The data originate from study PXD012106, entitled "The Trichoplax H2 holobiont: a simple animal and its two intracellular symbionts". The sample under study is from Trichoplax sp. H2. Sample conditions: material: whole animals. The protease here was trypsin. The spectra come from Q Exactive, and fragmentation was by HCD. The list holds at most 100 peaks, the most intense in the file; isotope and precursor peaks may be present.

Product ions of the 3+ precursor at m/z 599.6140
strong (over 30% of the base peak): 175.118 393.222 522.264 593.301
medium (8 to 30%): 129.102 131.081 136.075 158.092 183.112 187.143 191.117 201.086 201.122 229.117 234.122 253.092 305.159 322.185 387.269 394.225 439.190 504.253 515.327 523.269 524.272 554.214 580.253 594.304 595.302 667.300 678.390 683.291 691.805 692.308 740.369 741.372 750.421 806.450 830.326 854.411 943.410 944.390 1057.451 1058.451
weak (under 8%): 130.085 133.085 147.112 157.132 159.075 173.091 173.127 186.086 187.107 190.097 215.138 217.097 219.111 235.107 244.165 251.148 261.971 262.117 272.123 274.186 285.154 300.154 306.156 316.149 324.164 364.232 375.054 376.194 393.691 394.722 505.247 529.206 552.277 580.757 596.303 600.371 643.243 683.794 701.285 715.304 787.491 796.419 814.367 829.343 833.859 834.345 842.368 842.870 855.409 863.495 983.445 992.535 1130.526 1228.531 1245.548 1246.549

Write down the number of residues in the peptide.
Its length is 15 residues.

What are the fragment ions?
m/z 593.301: y5
m/z 522.264: y4
m/z 393.222: y3
m/z 175.118: y1
m/z 594.304: y5 isotope
m/z 229.117: b2
m/z 201.122: a2
m/z 740.369: y6
m/z 1057.451: b9
m/z 253.092: internal HD
m/z 523.269: y4 isotope
m/z 943.410: b8
m/z 854.411: y7
m/z 322.185: y2
m/z 305.159: y2-17
m/z 158.092: y1-17
m/z 504.253: y4-18
m/z 1058.451: b9 isotope
m/z 439.190: internal DSVH
m/z 394.225: y3 isotope
m/z 667.300: b6
m/z 595.302: y5 2nd isotope
m/z 234.122: internal NF-28
m/z 191.117: internal FA-28
m/z 201.086: internal AE
m/z 692.308: y11^2+ isotope
m/z 741.372: y6 isotope
m/z 691.805: y11^2+
m/z 683.291: y11-17^2+
m/z 524.272: y4 2nd isotope
m/z 814.367: b7
m/z 1245.548: y10
m/z 219.111: internal FA
m/z 552.277: b5
m/z 173.091: internal AE-28
m/z 596.303: y5 3rd isotope
m/z 1130.526: y9
m/z 855.409: y7 isotope
m/z 324.164: internal SVH
m/z 306.156: internal SVH-18
m/z 842.870: y14^2+ isotope
m/z 983.445: y8
m/z 842.368: y14^2+
m/z 833.859: y14-17^2+
m/z 683.794: y11-17^2+ isotope
m/z 187.107: internal SV
m/z 272.123: internal AEA
m/z 262.117: internal NF
m/z 376.194: y3-17
m/z 316.149: b3
m/z 1246.549: y10 isotope
m/z 1228.531: y10-17

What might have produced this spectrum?
IDSVHDFENFAEAFR [0.99]